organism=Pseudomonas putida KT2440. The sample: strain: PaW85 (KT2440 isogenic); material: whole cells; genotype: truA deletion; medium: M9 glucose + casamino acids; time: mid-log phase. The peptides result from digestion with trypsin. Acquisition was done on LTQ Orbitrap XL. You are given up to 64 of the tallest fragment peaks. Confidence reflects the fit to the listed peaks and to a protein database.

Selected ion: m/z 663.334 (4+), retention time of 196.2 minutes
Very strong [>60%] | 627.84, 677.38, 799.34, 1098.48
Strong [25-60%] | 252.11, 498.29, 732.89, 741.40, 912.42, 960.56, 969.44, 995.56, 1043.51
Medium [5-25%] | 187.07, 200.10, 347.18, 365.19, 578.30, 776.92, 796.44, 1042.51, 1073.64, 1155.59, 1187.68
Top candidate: C(+39.99)LAERGELGEAQVVLDAVKTDEHK - 35%
Neutral mass: 2649.307 Da
Peak labels: int GE at 187.07, int AQ at 200.10, y10²⁺ at 578.30, y11²⁺ at 627.84, y12²⁺ at 677.38, y13-NH3²⁺ at 732.89, y13²⁺ at 741.40, y14²⁺ at 776.92, b7 at 799.34, b8 at 912.42, b9 at 969.44, y9 at 1042.51, b10 at 1098.48, y10 at 1155.59